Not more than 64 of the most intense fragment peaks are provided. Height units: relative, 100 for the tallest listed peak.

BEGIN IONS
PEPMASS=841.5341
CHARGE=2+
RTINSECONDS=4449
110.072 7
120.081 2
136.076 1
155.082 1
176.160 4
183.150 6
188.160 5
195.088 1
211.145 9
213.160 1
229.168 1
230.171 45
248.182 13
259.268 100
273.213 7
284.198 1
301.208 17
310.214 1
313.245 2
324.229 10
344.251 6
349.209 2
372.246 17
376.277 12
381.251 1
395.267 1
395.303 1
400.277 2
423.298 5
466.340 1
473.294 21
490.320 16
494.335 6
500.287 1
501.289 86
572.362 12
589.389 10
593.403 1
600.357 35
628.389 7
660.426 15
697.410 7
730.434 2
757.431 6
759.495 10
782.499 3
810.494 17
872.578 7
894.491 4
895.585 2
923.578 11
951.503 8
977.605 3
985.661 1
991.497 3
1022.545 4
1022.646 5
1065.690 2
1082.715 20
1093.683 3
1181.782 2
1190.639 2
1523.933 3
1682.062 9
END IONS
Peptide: (+229.16)-AAEVPIIVAVNK(+229.16)
Probability correct: 0.99
Next best: none found
Modified residues: a TMT 6/10/11-plex tag on the N-terminus and a TMT 6/10/11-plex tag on K12; Calculated mass: 1681.0544 Da; Mass error: -0.4 ppm; Intensity explained: 70%; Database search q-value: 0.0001; Source protein: Translation initiation factor IF-2 (infB, P17889); Residues: 316-327; Taxon: Bacillus subtilis; Neutral mass: 1681.054 Da
Peak labels: 183.150 is int. PI-CO, 211.145 is int. PI, 213.160 is int. IV, 230.171 is whole tag, 273.213 is a1, 284.198 is int. IVA, 301.208 is b1, 310.214 is int. VPI, 324.229 is int. PII, 344.251 is a2, 372.246 is b2, 376.277 is y1, 423.298 is int. VPII, 473.294 is a3, 490.320 is y2, 494.335 is int. PIIVA, 501.289 is b3, 572.362 is y3-NH3, 589.389 is y3, 593.403 is int. PIIVAV, 600.357 is b4, 660.426 is y4, 697.410 is b5, 759.495 is y5, 782.499 is a6, 810.494 is b6, 872.578 is y6, 895.585 is a7, 923.578 is b7, 985.661 is y7, 1022.646 is b8, 1065.690 is y8-NH3, 1082.715 is y8, 1093.683 is b9, 1181.782 is y9, 1682.062 is precursor

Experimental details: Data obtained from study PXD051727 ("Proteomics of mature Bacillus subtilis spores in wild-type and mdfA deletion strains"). Source organism: Bacillus subtilis PY79. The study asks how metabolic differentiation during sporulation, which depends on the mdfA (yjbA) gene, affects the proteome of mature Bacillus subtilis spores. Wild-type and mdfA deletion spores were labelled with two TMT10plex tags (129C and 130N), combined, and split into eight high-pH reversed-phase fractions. The sample: strain: PY79; material: mature spores; extract: high pH reversed-phase peptide fraction; fraction: 5. Proteins were proteolysed with trypsin. MS instrument: Orbitrap Fusion.